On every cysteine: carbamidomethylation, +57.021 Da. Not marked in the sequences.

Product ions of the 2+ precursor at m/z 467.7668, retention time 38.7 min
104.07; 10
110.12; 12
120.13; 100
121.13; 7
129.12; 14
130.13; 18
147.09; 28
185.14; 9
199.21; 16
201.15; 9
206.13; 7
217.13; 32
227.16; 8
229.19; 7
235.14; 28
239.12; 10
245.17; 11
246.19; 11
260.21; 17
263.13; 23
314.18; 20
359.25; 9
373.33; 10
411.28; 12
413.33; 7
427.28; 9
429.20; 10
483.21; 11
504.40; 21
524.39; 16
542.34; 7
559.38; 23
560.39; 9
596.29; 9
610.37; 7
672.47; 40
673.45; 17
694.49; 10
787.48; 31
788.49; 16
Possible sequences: {"FDLAELVK": "99%"}
PTMs: none; Molecular formula: C44H71N9O13; Calculated mass: 933.5171 Da; Cleavages seen: 6 of 7; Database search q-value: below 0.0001; Source protein: Uncharacterized protein (Nmar_0892, A9A277); Taxon: Nitrosopumilus maritimus; Order not shown by the fragments: A4-E5
Fragment matches:
672.47: y6
787.48: y7
147.09: y1
235.14: a2
263.13: b2
559.38: y5
130.13: y1-NH3
673.45: y6 13C
129.12: y1-H2O
246.19: y2
429.20: b4-H2O
359.25: y3
560.39: y5 13C
542.34: y5-NH3
229.19: y2-NH3

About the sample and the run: Taxon: Nitrosopumilus maritimus SCM1. Sample conditions: strain: SCM1; material: whole cells; medium: trace metal clean medium with 1 mM ammonia. The enzyme used for digestion was trypsin. Tandem mass spectra were obtained on Orbitrap Fusion. Fragment masses are of low resolution, good to about 0.5 m/z.